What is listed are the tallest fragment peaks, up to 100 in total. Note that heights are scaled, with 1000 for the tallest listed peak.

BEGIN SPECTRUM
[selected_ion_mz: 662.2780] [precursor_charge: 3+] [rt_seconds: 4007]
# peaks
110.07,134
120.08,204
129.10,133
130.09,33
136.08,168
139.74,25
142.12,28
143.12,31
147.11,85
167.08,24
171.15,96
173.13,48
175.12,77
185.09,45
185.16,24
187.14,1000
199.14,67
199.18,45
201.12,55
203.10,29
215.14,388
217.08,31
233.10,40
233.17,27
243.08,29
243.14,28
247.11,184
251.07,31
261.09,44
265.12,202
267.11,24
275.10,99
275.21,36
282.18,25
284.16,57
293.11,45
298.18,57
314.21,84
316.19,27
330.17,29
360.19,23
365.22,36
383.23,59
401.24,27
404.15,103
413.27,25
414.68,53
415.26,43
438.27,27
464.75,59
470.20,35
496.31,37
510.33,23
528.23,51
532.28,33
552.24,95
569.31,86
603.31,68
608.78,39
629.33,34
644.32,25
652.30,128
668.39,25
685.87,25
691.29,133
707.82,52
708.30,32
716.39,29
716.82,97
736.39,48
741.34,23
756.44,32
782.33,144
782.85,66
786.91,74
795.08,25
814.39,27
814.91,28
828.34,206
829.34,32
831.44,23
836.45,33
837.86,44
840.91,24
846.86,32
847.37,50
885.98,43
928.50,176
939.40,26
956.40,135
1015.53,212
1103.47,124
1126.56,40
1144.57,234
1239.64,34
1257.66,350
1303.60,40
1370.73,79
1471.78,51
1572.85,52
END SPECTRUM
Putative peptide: EYEMESLFQHYCYSR
Match confidence: near certain
Elemental formula: C88H121N21O28S2 | Calculated monoisotopic mass: 1983.8131 Da | Precursor error: -0.5 ppm | Explained intensity: 32% | Bonds covered: 11 of 14 | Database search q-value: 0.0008 | Organism: Mus musculus | Residues whose order the peaks leave open: E1-Y2, C12-S14
Peak annotations: y1+ +R at 175.12, y4+ +CYS at 528.23, y5+ +Y at 691.29, y6+ +H at 828.34, y6++ at 414.68, y7+ +Q at 956.40, y8+ +F at 1103.47, y8++ at 552.24, y9++ +L at 608.78, y10+ +S at 1303.60, y10++ at 652.30, y11++ +E at 716.82, y12++ +M at 782.33, y13++ +E at 846.86, b2+ +EY at 293.11, y7-NH3+ at 939.40, y7-NH3++ at 470.20, y11-H2O++ at 707.82, y11-NH3++ at 708.30, y13-H2O++ at 837.86, b2-H2O+ at 275.10, b3-H2O+ at 404.15, a2+ at 265.12, ESL internal at 330.17, Imm-H at 110.07, Imm-F at 120.08, Imm-Y at 136.08

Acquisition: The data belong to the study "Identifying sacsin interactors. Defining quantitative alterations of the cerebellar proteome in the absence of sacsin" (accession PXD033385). The study covers Homo sapiens and Mus musculus. Conditions of this sample: strain: C57BL/6; material: cerebellum; genotype: wild type; extract: whole tissue lysate (8 M urea); method: Orbitrap Exploris 480. Protease: trypsin. Fragmentation: HCD.